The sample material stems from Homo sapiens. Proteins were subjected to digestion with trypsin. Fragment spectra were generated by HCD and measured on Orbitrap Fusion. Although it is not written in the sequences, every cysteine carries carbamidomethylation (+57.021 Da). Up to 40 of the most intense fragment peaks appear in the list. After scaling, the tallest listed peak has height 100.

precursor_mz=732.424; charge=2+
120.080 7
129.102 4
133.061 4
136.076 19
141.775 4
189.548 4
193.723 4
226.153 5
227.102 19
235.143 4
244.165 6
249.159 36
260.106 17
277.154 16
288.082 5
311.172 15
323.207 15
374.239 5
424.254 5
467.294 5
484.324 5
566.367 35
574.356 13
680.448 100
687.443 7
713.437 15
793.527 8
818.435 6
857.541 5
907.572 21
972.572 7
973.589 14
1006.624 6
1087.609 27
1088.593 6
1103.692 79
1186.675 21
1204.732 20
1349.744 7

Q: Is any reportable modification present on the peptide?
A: No, none.

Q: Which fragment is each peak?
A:
- y4+, 484.324
- y6+ +PV, 680.448
- y7+ +I, 793.527
- y8+ +N, 907.572
- y10+ +PV, 1103.692
- y11+ +T, 1204.732
- b2+ +MQ, 260.106
- y4-NH3+, 467.294
- y5-NH3+, 566.367
- PVN internal, 311.172
- PVNI internal, 424.254

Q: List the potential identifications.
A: MQTPVNIPVPVLR (0.99)

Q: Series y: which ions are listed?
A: y4, y6, y7, y8, y10 and y11.